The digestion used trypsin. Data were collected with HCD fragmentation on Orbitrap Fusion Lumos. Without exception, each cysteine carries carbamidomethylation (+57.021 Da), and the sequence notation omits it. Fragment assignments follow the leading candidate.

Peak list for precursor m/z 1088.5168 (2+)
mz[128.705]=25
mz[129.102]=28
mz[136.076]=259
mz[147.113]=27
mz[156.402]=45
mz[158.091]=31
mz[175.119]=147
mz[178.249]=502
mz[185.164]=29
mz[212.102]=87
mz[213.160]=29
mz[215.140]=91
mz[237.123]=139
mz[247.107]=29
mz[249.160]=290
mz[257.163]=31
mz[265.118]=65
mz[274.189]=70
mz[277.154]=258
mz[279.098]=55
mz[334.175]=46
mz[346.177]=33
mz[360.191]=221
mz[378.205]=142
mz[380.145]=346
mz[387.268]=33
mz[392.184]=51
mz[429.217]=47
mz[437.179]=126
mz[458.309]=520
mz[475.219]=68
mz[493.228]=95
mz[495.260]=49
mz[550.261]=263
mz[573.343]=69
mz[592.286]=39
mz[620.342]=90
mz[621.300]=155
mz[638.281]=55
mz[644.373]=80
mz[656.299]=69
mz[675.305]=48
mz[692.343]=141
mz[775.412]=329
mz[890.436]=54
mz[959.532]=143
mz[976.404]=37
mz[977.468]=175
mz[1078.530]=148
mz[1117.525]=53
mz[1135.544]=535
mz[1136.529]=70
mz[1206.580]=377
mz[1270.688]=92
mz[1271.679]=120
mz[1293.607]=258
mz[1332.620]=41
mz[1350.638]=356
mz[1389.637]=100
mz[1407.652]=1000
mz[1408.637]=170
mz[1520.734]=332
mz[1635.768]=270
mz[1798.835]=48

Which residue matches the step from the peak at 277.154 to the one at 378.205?
The spacing comes out at 101.051. That corresponds to threonine (T), residue mass 101.048.

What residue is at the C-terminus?
It is arginine (R).

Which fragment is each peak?
- 136.076: Imm-Y
- 158.091: y(1)-NH3
- 175.119: y(1)
- 185.164: internal IV-CO
- 213.160: internal IV
- 215.140: internal LT
- 237.123: internal TY-CO
- 247.107: internal TY-H2O
- 249.160: a(2)
- 257.163: y(2)-NH3
- 265.118: internal TY
- 274.189: y(2)
- 277.154: b(2)
- 279.098: internal YD
- 360.191: b(3)-H2O
- 378.205: b(3)
- 380.145: internal TYD
- 387.268: y(3)
- 392.184: internal YDL
- 458.309: y(4)
- 493.228: internal LTYD
- 573.343: y(5)
- 638.281: b(5)-H2O
- 644.373: y(6)
- 656.299: b(5)
- 775.412: y(7)
- 890.436: y(8)
- 977.468: y(9)
- 1078.530: y(10)
- 1117.525: y(11)-H2O
- 1135.544: y(11)
- 1206.580: y(12)
- 1293.607: y(13)
- 1332.620: y(14)-H2O
- 1350.638: y(14)
- 1389.637: y(15)-H2O
- 1407.652: y(15)
- 1520.734: y(16)
- 1635.768: y(17)
- 1798.835: y(18)

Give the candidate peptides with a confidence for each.
YLTYDLGGSAGTSDMADAIVR (almost certain)

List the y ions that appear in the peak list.
y1, y2, y3, y4, y5, y6, y7, y8, y9, y10, y11, y12, y13, y14, y15, y16, y17 and y18.

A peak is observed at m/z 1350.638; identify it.
m/z 1350.638, ion y(14), the last 14 residues (GSAGTSDMADAIVR), charge 1+.

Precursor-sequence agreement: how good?
theoretical_mz=1088.5150; error=+1.7 ppm.